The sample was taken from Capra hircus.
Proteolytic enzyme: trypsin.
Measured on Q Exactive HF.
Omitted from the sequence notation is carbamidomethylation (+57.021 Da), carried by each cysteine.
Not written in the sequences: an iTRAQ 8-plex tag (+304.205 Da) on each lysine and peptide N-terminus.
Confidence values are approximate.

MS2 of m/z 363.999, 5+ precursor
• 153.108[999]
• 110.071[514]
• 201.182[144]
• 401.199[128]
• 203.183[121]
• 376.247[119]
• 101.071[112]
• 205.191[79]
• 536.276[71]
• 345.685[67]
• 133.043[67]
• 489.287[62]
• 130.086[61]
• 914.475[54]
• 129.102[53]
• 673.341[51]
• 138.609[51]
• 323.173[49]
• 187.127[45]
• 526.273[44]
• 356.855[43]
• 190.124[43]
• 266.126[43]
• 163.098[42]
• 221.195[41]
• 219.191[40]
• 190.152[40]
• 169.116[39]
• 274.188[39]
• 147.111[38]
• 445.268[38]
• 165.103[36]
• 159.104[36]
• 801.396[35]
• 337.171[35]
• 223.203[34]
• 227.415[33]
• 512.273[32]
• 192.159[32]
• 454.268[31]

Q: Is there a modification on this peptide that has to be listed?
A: No modification to report.

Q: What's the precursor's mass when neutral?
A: 1814.959 Da, from (m/z − 1.00728) × 5.

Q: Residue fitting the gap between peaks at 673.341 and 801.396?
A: A gap of 128.055 fits glutamine (Q), residue mass 128.059.

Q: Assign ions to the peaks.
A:
immonium Q: 101.071
immonium H: 110.071
immonium C(cam): 133.043
b(3)^2: 337.171
b(1): 376.247
b(4)^2: 401.199
b(6)^2: 526.273
b(2): 536.276
b(3): 673.341
b(4): 801.396
b(5): 914.475

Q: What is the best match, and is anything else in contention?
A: ACHQLHQEGK (confidence 98%)

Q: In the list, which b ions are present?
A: b1, b2, b3, b4, b5 and b6.

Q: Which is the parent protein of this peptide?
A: NADP-dependent oxidoreductase domain-containing protein (LOC106503221, A0A452FEU7), residues 159 to 168; number of other genes with the same peptide: 2.

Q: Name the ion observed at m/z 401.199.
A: The annotation at m/z 401.199 is b(4)^2, which stands for the first 4 residues (ACHQ), charge 2+.

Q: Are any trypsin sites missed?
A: No site was missed.